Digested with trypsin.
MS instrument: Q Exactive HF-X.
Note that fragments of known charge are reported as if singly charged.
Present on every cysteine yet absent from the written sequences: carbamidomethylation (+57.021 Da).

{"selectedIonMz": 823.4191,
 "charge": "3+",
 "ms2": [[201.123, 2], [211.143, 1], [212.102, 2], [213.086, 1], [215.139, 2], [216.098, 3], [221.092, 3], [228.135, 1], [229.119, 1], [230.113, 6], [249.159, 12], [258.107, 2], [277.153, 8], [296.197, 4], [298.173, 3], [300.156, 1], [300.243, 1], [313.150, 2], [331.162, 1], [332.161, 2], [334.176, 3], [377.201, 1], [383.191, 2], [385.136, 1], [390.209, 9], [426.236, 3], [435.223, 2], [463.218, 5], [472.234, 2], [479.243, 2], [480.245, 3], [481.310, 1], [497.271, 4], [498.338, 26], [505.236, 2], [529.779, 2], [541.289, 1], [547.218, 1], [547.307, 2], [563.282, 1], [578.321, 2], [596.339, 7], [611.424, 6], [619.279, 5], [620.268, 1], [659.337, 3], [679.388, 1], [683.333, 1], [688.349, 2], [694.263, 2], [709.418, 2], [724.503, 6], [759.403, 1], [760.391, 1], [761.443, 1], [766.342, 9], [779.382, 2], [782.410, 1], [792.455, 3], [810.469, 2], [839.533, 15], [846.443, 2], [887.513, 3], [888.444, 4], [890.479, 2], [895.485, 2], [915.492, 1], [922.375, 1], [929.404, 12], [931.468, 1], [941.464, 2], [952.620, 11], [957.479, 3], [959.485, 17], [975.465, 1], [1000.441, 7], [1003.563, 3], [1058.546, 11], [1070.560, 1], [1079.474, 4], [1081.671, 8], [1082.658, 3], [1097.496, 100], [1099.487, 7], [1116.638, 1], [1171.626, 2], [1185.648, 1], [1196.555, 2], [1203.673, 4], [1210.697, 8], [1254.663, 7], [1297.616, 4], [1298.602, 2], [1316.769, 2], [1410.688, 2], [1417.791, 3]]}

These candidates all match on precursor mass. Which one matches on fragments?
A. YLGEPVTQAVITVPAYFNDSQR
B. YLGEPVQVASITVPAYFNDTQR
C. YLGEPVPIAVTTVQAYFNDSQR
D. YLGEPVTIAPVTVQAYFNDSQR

Choice A (YLGEPVTQAVITVPAYFNDSQR). Counting the matched b and y ions gives 19 for A, 4 for B, 10 for C and 11 for D.

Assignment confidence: 99%
Assignments: 390.209: y3, 505.236: y4, 619.279: y5, 766.342: y6, 929.404: y7, 1000.441: y8, 1097.496: y9, 1196.555: y10, 1297.616: y11, 1410.688: y12, 277.153: b2, 334.176: b3, 463.218: b4, 659.337: b6, 760.391: b7, 888.444: b8, 959.485: b9, 1058.546: b10, 1171.626: b11, 1079.474: y9-H2O, 941.464: b9-H2O, 1254.663: b12-H2O, 249.159: a2, 435.223: a4, 201.123: internal VT, 212.102: internal TQ-H2O, 215.139: internal IT, 216.098: internal SQ, 230.113: internal TQ, 298.173: internal PVT, 300.156: internal LGE, 332.161: internal PAY, 383.191: internal GEPV, 426.236: internal PVTQ, 497.271: internal PVTQA, 596.339: internal PVTQAV